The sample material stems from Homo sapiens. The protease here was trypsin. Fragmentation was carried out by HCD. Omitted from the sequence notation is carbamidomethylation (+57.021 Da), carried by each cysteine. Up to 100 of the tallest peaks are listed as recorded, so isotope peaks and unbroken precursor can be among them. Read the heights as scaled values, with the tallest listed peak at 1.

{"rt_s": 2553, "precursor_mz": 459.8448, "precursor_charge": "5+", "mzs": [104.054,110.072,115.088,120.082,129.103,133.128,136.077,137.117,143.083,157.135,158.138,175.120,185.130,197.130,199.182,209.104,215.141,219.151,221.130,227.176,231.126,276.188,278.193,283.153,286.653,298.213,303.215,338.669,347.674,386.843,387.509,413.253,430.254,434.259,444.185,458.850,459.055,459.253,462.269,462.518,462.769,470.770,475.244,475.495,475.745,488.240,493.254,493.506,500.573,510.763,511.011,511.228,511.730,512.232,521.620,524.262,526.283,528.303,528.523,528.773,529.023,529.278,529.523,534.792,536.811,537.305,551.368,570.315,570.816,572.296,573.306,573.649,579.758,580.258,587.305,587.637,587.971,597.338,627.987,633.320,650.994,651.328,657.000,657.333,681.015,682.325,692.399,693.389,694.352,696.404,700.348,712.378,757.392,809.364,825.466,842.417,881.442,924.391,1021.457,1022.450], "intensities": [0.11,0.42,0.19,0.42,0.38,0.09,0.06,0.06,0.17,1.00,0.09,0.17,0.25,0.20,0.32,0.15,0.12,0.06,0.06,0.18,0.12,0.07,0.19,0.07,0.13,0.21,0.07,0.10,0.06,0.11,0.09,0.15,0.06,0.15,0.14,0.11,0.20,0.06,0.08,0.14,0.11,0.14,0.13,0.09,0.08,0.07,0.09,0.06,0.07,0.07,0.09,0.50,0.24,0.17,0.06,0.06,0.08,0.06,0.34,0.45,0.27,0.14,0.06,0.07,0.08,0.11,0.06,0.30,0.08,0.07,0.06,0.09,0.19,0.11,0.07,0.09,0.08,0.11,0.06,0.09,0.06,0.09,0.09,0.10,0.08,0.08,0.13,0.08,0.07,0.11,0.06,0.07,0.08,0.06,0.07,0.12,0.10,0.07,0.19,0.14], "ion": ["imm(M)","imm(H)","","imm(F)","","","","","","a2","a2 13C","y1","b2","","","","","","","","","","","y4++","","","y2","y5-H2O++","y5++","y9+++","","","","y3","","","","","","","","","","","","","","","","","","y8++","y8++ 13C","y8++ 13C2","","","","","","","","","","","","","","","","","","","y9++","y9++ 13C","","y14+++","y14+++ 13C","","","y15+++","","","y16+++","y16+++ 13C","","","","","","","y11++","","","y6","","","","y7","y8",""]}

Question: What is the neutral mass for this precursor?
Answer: That works out to 2294.188 Da: (m/z − 1.00728) × 5.

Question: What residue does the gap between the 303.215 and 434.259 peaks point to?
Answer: It works out to 131.044, which fits methionine (M) (residue mass 131.040).

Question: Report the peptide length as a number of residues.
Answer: Length: 20 residues.

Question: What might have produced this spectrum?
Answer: AIAAAHTFLLKHPDDEMMKR
Estimated confidence: high, 99%

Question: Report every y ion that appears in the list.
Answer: y1, y2, y3, y4, y5, y6, y7, y8, y9, y11, y14, y15 and y16.